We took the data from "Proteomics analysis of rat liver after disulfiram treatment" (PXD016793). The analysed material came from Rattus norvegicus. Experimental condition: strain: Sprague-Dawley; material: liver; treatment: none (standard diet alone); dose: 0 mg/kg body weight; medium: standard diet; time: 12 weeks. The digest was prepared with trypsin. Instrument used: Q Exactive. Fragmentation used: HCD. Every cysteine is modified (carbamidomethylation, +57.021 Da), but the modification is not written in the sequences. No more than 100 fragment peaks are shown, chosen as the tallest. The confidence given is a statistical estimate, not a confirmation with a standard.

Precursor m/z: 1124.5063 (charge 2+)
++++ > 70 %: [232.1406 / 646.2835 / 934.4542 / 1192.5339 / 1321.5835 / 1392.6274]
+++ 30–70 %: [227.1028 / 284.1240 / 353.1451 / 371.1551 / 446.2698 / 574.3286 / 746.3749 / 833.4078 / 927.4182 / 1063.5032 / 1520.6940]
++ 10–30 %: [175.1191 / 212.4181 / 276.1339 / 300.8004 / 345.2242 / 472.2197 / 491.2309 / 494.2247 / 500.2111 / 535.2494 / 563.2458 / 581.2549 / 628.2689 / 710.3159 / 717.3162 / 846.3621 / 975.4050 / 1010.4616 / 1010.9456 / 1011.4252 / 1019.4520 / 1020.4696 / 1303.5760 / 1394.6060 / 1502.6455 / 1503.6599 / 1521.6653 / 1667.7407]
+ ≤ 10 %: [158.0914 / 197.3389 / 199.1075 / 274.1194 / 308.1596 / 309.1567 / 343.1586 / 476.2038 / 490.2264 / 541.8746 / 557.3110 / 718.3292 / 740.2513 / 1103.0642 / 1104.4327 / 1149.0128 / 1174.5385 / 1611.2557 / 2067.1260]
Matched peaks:
y1 +R 175.12
y2 +G 232.14
y3 +L 345.22
y4 +T 446.27
y5 +Q 574.33
y7 +GD 746.37
y8 +S 833.41
y9 +T 934.45
y10 +E 1063.50
y11 +E 1192.53
y12 +E 1321.58
y13 +A 1392.63
y14 +Q 1520.69
y15 +F 1667.74
y19^2+ 1019.45
b3 +(-17.03)-QVP 308.16
b5 +EG 494.22
b6 +S 581.25
b9 +FQA 927.42
b14 1502.65
y1-NH3 158.09
y5-NH3 557.31
y11-H2O 1174.54
y12-H2O 1303.58
y14-NH3 1503.66
y19-H2O^2+ 1010.46
y19-NH3^2+ 1010.95
b6-H2O 563.25
b7-H2O 710.32
int(PE-CO) 199.11
int(PE) 227.10
int(FQ) 276.13
int(PEG) 284.12
int(PEGS) 371.16
int(PEGSFQ) 646.28
Suggested sequence: (-17.03)-QVPEGSFQAEEETSGDQTLGR
Conf.: 0.99
Calculated mass: 2246.9927 Da
Precursor mass error: +2.4 ppm
Matched intensity: 76%
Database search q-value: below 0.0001
Taxon: Rattus norvegicus
Neutral mass: 2246.998 Da
Stretches of unproven order: Q1-V2, E4-G5, G15-D16